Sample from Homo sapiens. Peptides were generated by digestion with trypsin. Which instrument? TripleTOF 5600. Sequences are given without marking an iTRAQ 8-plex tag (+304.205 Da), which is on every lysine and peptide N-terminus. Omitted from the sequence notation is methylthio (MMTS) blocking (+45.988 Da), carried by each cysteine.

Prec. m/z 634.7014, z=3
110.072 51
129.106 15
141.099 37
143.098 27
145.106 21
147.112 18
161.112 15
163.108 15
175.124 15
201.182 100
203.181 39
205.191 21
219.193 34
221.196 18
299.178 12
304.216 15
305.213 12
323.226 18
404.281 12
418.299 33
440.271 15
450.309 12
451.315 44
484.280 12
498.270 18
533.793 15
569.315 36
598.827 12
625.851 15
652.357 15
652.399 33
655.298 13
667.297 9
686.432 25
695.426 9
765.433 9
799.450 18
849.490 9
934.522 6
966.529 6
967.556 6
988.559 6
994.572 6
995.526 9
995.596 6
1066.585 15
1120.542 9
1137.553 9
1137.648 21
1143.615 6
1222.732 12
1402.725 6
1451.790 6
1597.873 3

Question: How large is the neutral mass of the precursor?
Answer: Multiplying (m/z − 1.00728) by 3 gives a neutral mass of 1901.082 Da.

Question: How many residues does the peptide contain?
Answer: Residue count: 11.

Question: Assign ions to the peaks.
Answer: 451.32: y1, 569.32: b7^2, 418.30: b1, 652.40: y3, 498.27: b5^2, 533.79: b6^2, 625.85: b8^2, 1066.59: b6, 305.21: cleaved tag, 849.49: b4-17, 1451.79: b10

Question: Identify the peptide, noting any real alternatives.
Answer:
#1 LREYEAALNSK - 0.99

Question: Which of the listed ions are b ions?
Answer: b1, b5, b6, b7, b8 and b10.

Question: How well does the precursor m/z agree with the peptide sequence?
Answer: The error is -0.4 ppm relative to the theoretical m/z of 634.7017.